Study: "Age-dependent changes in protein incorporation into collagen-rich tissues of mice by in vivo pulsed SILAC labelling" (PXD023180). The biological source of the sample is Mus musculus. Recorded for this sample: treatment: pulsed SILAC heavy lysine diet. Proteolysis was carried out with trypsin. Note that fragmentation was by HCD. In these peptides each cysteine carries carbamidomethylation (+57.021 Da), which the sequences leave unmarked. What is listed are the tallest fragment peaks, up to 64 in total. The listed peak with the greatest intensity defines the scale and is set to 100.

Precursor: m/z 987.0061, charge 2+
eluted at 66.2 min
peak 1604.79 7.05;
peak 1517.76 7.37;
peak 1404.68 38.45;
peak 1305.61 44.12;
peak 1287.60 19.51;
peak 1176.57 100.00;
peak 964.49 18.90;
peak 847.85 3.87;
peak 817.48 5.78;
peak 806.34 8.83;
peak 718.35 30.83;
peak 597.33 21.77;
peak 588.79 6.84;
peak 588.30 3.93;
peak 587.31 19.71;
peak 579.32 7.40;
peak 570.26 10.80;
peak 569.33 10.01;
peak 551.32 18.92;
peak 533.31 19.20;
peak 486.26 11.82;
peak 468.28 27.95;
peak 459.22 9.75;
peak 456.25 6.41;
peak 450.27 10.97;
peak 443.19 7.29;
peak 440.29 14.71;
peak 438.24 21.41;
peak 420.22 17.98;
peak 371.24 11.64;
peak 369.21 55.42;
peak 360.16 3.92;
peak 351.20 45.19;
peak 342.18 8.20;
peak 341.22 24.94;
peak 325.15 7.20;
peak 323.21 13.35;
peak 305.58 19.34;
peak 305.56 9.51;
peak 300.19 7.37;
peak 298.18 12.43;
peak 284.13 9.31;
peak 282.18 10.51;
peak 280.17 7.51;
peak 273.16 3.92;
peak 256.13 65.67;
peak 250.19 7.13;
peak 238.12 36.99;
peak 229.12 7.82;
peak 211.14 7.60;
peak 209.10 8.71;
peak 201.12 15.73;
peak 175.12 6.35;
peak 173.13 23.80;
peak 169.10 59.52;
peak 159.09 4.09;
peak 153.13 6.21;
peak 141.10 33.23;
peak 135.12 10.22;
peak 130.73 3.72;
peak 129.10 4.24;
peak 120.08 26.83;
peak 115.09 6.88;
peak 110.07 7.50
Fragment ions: 153.13 (y1 +K[+6.0201]) | 371.24 (y3 +FA) | 486.26 (y4 +D) | 587.31 (y5 +T) | 718.35 (y6 +M) | 964.49 (y8 +FV) | 1176.57 (y10 +PD) | 588.79 (y10++) | 1305.61 (y11 +E) | 1404.68 (y12 +V) | 1517.76 (y13 +L) | 1604.79 (y14 +S) | 201.12 (b2 +SL) | 298.18 (b3 +P) | 369.21 (b4 +A) | 456.25 (b5 +S) | 569.33 (b6 +L) | 135.12 (y1-H2O) | 1287.60 (y11-H2O) | 280.17 (b3-H2O) | 351.20 (b4-H2O) | 438.24 (b5-H2O) | 551.32 (b6-H2O) | 173.13 (a2) | 341.22 (a4) | 141.10 (PA-CO internal) | 169.10 (PA internal) | 211.14 (LP internal) | 229.12 (VE internal) | 238.12 (PAS-H2O internal) | 256.13 (PAS internal) | 282.18 (LPA internal) | 300.19 (SLV internal) | 360.16 (PDF internal) | 459.22 (PDFV internal) | 468.28 (PASLV internal) | 597.33 (PASLVE internal) | 120.08 (imm(F))
Possible identities:
1. SLPASLVEPDFVMTDFAK[+6.0201] [almost certain]
Mass error: +0.9 ppm; Explained intensity: 80%; Bonds covered: 13 of 17; Measured neutral mass: 1971.998 Da; Order not shown by the fragments: S1-L2, P9-D10, F11-V12, F16-A17